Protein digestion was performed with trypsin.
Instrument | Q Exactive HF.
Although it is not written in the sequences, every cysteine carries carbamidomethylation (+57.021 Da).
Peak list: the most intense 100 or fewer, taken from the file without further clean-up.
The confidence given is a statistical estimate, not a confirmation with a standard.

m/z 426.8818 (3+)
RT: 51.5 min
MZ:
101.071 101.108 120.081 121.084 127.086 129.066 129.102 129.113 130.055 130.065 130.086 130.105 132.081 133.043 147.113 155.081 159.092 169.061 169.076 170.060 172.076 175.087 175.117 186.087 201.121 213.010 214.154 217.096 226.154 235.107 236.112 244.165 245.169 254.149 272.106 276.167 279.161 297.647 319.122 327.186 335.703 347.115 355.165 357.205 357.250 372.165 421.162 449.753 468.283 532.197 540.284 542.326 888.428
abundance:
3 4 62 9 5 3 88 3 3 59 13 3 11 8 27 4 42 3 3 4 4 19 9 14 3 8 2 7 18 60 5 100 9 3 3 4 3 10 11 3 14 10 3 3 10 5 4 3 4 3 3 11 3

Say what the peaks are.
imm. Q at 101.071 | imm. K at 101.108 | imm. F at 120.081 | imm. F M+1 at 121.084 | y1-H2O at 129.102 | y1-NH3 at 130.086 | imm. C(cam) at 133.043 | y1 at 147.113 | imm. W at 159.092 | int(GQ) at 186.087 | y2-H2O at 226.154 | a2 at 235.107 | a2 M+1 at 236.112 | y2 at 244.165 | y2 M+1 at 245.169 | int(CW-CO) at 319.122 | int(CW) at 347.115 | y3 at 357.250 | int(WGQ) at 372.165 | y4-NH3 at 468.283 | int(CWGQ) at 532.197 | y5 at 542.326 | y7 at 888.428

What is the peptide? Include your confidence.
DFKCWGQLPK (confidence 99%)

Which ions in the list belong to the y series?
y1, y2, y3, y5 and y7.

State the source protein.
Crotonyl-CoA reductase (HYPDE_23643, N0AZ60, Hyphomicrobium denitrificans), residues 295 to 304.

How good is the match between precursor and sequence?
Computed m/z 426.8815, giving +0.7 ppm error.

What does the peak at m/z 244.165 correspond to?
Identity of m/z 244.165: y2 - the last 2 residues (PK), charge 1+.